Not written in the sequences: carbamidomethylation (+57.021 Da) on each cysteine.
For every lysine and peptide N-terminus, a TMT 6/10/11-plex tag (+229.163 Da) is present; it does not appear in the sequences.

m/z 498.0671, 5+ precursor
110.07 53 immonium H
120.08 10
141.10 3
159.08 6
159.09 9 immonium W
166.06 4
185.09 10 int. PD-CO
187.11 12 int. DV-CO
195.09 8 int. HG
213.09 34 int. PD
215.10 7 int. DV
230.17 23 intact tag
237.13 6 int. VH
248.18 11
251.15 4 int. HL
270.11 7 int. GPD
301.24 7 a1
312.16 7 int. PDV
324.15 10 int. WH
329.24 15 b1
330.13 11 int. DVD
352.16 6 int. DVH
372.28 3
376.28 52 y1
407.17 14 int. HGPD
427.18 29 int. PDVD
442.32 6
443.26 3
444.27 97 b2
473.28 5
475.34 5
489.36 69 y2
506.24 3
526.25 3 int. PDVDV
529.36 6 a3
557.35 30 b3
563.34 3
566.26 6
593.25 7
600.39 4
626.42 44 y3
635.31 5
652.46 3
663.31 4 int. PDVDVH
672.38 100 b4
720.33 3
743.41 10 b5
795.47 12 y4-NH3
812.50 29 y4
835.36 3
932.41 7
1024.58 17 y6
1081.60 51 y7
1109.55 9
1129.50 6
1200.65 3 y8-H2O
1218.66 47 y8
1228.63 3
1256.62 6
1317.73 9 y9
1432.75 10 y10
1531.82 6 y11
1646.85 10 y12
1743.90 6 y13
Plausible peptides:
#1 VDIDAPDVDVHGPDWHLK 99%
Chemical formula: C107[13C]8H174N26[15N]2O33 | Precursor mass error: -0.6 ppm | Cleavages seen: 16 of 17 | Residues whose order the peaks leave open: P13-D14

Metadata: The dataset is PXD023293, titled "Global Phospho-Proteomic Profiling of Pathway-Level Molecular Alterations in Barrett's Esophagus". The sample under study is from Homo sapiens. Protease: trypsin. Data acquired on Q Exactive HF-X. Fragment m/z values are singly charged equivalents where a charge could be assigned, and as recorded otherwise.